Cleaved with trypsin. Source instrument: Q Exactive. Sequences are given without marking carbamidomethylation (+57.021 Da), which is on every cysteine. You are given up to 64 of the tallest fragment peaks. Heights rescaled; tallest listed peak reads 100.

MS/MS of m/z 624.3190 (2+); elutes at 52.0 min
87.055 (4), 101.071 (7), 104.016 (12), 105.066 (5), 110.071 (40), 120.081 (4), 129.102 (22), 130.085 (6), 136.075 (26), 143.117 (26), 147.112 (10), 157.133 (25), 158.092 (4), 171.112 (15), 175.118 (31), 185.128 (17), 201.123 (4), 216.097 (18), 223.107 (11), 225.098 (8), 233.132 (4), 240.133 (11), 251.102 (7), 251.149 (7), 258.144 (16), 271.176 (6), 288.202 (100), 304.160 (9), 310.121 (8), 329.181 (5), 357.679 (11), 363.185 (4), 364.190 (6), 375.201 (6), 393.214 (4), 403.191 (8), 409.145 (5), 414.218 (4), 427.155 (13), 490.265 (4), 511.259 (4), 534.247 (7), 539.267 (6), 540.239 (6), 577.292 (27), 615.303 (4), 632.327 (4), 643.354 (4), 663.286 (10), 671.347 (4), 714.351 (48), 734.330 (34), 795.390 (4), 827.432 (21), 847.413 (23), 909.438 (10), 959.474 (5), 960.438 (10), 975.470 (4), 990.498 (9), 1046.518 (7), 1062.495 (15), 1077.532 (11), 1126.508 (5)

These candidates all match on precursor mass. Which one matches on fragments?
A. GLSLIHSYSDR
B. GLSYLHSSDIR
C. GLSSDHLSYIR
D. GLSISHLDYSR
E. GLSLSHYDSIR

Which one? B, GLSYLHSSDIR. Counting the matched b and y ions gives 7 for A, 15 for B, 8 for C, 7 for D and 9 for E.

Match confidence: near certain
Peak annotations:
| m/z | ion |
|---|---|
| 110.07 | Imm-H |
| 136.08 | Imm-Y |
| 143.12 | a2 |
| 158.09 | y1-NH3 |
| 171.11 | b2 |
| 175.12 | y1 |
| 201.12 | internal LS |
| 223.11 | internal SY-CO |
| 225.10 | internal HS |
| 240.13 | b3-H2O |
| 251.10 | internal SY |
| 251.15 | internal LH |
| 258.14 | b3 |
| 271.18 | y2-NH3 |
| 288.20 | y2 |
| 357.68 | y6(2+) |
| 403.19 | b4-H2O |
| 414.22 | y7(2+) |
| 427.16 | internal HSSD |
| 490.27 | y4 |
| 539.27 | y9(2+) |
| 577.29 | y5 |
| 643.35 | a6 |
| 671.35 | b6 |
| 714.35 | y6 |
| 827.43 | y7 |
| 960.44 | b9 |
| 990.50 | y8 |
| 1077.53 | y9 |
Probably mixed in: ALSQLAETEER [z=2] - b2 185.13, y2 304.16, y4 534.25, y6 734.33, y7 847.41, y8 975.47, y9 1062.50